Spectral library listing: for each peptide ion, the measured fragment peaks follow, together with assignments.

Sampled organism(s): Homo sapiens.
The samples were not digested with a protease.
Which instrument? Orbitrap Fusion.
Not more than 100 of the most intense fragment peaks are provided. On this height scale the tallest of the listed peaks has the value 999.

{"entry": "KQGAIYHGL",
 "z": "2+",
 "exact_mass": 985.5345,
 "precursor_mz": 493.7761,
 "mz_array": [101.070, 101.107, 102.055, 110.071, 112.076, 118.086, 118.713, 120.081, 123.656, 129.023, 129.102, 132.102, 133.537, 136.076, 140.035, 143.118, 159.113, 171.113, 171.150, 171.742, 173.129, 173.440, 173.449, 181.097, 186.088, 187.145, 189.124, 195.088, 197.165, 199.181, 201.124, 205.097, 218.645, 219.134, 222.124, 239.151, 240.098, 240.134, 242.151, 245.186, 257.125, 257.162, 273.135, 276.873, 280.561, 281.773, 284.103, 298.359, 301.130, 308.174, 316.020, 316.048, 316.088, 325.188, 326.183, 342.212, 353.182, 355.718, 357.251, 368.193, 385.718, 404.718, 420.223, 420.723, 420.772, 420.807, 427.221, 454.209, 468.256, 481.279, 489.246, 498.303, 511.329, 514.280, 542.272, 599.297, 602.333, 626.331, 642.345, 644.341, 653.305, 661.367, 710.331, 712.380, 729.464, 730.391, 744.103, 787.468, 823.416, 840.440, 841.421, 858.507, 877.864, 877.972, 952.087],
 "intensity_array": [81, 54, 18, 876, 25, 18, 16, 97, 19, 16, 999, 136, 19, 178, 21, 55, 19, 23, 23, 21, 28, 161, 28, 38, 34, 42, 37, 96, 27, 31, 43, 84, 24, 45, 66, 66, 32, 150, 85, 31, 100, 35, 68, 29, 27, 26, 34, 26, 305, 39, 50, 46, 31, 57, 639, 44, 62, 32, 35, 30, 37, 33, 33, 47, 39, 58, 50, 68, 50, 51, 230, 73, 38, 125, 207, 62, 48, 64, 45, 67, 43, 368, 43, 59, 73, 244, 43, 157, 55, 146, 289, 173, 73, 68, 50],
 "ann": ["Q immonium", "a1", "", "H immonium", "", "", "", "", "", "", "", "y1", "", "Y immonium", "", "", "", "y2-H2O", "", "", "", "", "", "", "int. QG", "", "y2", "int. HG", "", "", "", "", "", "", "", "b2-H2O", "", "b2-NH3", "int. GAI", "", "int. QGA", "b2", "int. YH-CO", "", "", "", "", "", "int. YH", "y3-H2O", "", "", "", "", "y3", "", "", "", "", "b4-NH3", "", "", "", "", "", "", "", "", "", "b5-NH3", "y4", "b5", "", "", "", "", "y5", "", "", "b6-NH3", "", "b6", "", "", "", "y7", "", "", "", "", "y8-NH3", "", "", "", ""]}
Confidence in the match: 99%

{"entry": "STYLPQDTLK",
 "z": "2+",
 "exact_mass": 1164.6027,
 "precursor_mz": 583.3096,
 "mz_array": [101.069, 102.055, 104.052, 110.071, 116.071, 120.081, 129.066, 129.102, 132.102, 136.076, 143.081, 147.113, 159.076, 161.092, 165.055, 166.086, 171.076, 173.129, 173.445, 181.061, 182.081, 185.056, 185.091, 186.124, 189.087, 195.077, 199.071, 203.121, 210.159, 213.087, 216.098, 226.082, 226.119, 229.119, 231.098, 241.082, 243.080, 244.093, 244.166, 249.097, 249.160, 255.146, 259.092, 259.165, 260.107, 267.182, 269.113, 283.141, 285.193, 301.151, 306.144, 317.062, 317.102, 317.128, 334.140, 341.146, 351.198, 352.151, 361.245, 374.528, 375.133, 382.209, 398.204, 400.220, 422.198, 422.233, 422.264, 424.185, 442.194, 450.271, 459.220, 469.278, 476.273, 479.263, 497.272, 509.237, 527.282, 537.269, 539.209, 555.275, 573.288, 586.325, 599.318, 604.328, 639.309, 662.352, 666.344, 674.391, 683.372, 701.384, 713.837, 748.383, 752.397, 770.406, 773.389, 814.469, 880.822, 880.935, 881.030, 977.532],
 "intensity_array": [35, 80, 57, 48, 56, 41, 14, 176, 19, 612, 31, 26, 12, 58, 13, 17, 60, 42, 109, 54, 48, 17, 13, 19, 45, 22, 79, 14, 12, 19, 158, 64, 72, 14, 28, 27, 32, 225, 14, 15, 75, 14, 16, 14, 29, 18, 14, 37, 14, 30, 16, 16, 30, 23, 294, 151, 24, 67, 55, 14, 91, 34, 177, 37, 18, 27, 19, 40, 107, 28, 22, 25, 104, 120, 62, 23, 35, 33, 30, 34, 34, 19, 110, 35, 31, 480, 44, 24, 42, 999, 27, 44, 25, 30, 41, 164, 32, 40, 29, 104],
 "ann": ["", "", "", "", "", "", "", "y1-H2O", "", "Y immonium", "", "y1", "", "a2", "", "", "b2-H2O", "", "", "", "", "", "", "", "b2", "", "", "", "", "", "", "", "", "", "", "", "", "", "", "", "", "", "", "", "", "", "", "", "", "", "", "", "", "", "b3-H2O", "int. PQD", "y6^2", "b3", "y3", "", "", "", "", "", "", "", "", "", "int. PQDT", "", "", "", "y4", "", "", "", "", "", "", "int. PQDTL", "", "y5-H2O", "", "y5", "", "", "", "", "y6-H2O", "y6", "", "", "", "", "", "y7", "", "", "", "y8"]}
Confidence in the match: 99%

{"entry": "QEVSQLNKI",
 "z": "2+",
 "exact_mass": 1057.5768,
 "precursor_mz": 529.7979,
 "mz_array": [101.071, 102.055, 105.066, 120.081, 129.066, 129.103, 132.102, 147.113, 159.113, 171.077, 173.442, 187.108, 189.087, 195.077, 198.088, 199.072, 201.124, 208.108, 209.092, 212.103, 213.087, 216.098, 217.082, 226.119, 228.135, 230.114, 240.098, 241.083, 243.146, 243.170, 258.109, 260.197, 263.070, 284.160, 294.145, 294.182, 297.157, 311.172, 312.156, 329.183, 333.156, 339.167, 339.203, 340.150, 356.230, 357.178, 357.214, 374.240, 393.251, 398.205, 408.189, 409.172, 426.199, 427.181, 440.251, 443.226, 452.287, 458.262, 464.249, 470.299, 483.294, 484.288, 487.325, 511.325, 526.264, 536.247, 537.226, 542.296, 554.257, 571.322, 580.345, 581.330, 589.332, 597.372, 598.356, 615.385, 622.321, 629.325, 639.345, 649.372, 653.364, 667.339, 684.406, 685.391, 696.359, 702.416, 770.417, 779.395, 781.383, 782.376, 784.462, 798.412, 801.484, 843.395, 892.452, 909.475, 930.522, 1005.538, 1023.549, 1040.573],
 "intensity_array": [160, 76, 44, 44, 78, 999, 105, 53, 51, 44, 68, 87, 133, 195, 60, 38, 44, 48, 108, 221, 152, 347, 70, 639, 39, 255, 380, 260, 296, 62, 240, 327, 51, 36, 41, 139, 115, 43, 137, 127, 85, 250, 186, 217, 90, 119, 125, 256, 54, 54, 118, 104, 215, 100, 40, 150, 40, 42, 98, 110, 46, 38, 259, 49, 90, 170, 81, 45, 633, 39, 41, 147, 37, 48, 153, 72, 38, 102, 84, 40, 37, 430, 38, 301, 43, 637, 57, 73, 343, 130, 128, 110, 333, 103, 92, 45, 53, 115, 303, 263],
 "ann": ["a1", "E immonium", "", "", "", "", "y1", "", "int. VS-CO", "", "", "int. VS", "", "", "int. SQ-H2O", "", "", "", "", "", "", "int. SQ", "", "", "int. LN", "a2", "b2-H2O", "b2-NH3", "int. NK", "y2-NH3", "b2", "y2", "", "", "", "", "", "", "", "a3", "", "b3-H2O", "", "b3-NH3", "y3-H2O", "b3", "y3-NH3", "y3", "", "", "", "", "b4-H2O", "b4-NH3", "", "int. SQLN", "", "", "b8^2", "y4-NH3", "", "int. QLNK", "y4", "", "", "", "", "", "b5-H2O", "", "", "", "", "", "y5-NH3", "y5", "", "", "", "", "", "b6-H2O", "y6-H2O", "y6-NH3", "", "y6", "", "", "b7-H2O", "b7-NH3", "y7-NH3", "", "y7", "", "", "b8-H2O", "y8", "", "", ""]}
Confidence in the match: 99%

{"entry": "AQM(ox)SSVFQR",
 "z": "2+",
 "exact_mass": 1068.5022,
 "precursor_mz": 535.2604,
 "mz_array": [110.071, 120.081, 129.102, 166.050, 167.082, 173.443, 175.119, 183.077, 195.076, 200.103, 221.528, 235.074, 239.095, 256.129, 259.074, 276.134, 283.140, 286.152, 299.062, 303.179, 304.097, 315.883, 315.934, 347.138, 415.128, 416.194, 420.567, 420.606, 420.638, 433.219, 450.247, 458.737, 490.735, 517.741, 549.315, 587.477, 636.346, 649.344, 682.916, 687.359, 705.117, 705.369, 723.381, 733.364, 736.380, 779.393, 788.408, 793.420, 806.418, 870.415, 877.542, 877.632, 917.447, 931.485, 970.474, 981.439],
 "intensity_array": [13, 33, 49, 61, 16, 63, 106, 162, 16, 176, 10, 13, 13, 13, 34, 13, 20, 59, 23, 78, 24, 19, 20, 45, 18, 26, 17, 14, 12, 78, 228, 27, 77, 19, 134, 13, 301, 17, 15, 22, 17, 29, 774, 29, 19, 90, 32, 25, 999, 394, 20, 21, 144, 18, 243, 32],
 "ann": ["", "F immonium", "", "", "", "", "y1", "b2-NH3", "", "b2", "", "int. M(ox)S", "", "", "", "int. FQ", "b3-CH4SO", "y2-NH3", "", "y2", "", "", "", "b3", "", "", "", "", "", "y3-NH3", "y3", "", "y8-H2O^2", "", "y4", "", "y5", "", "", "", "", "y6-H2O", "y6", "", "", "", "", "", "y7-CH4SO", "y7", "", "", "", "", "", "y8-NH3"]}
Confidence in the match: 99%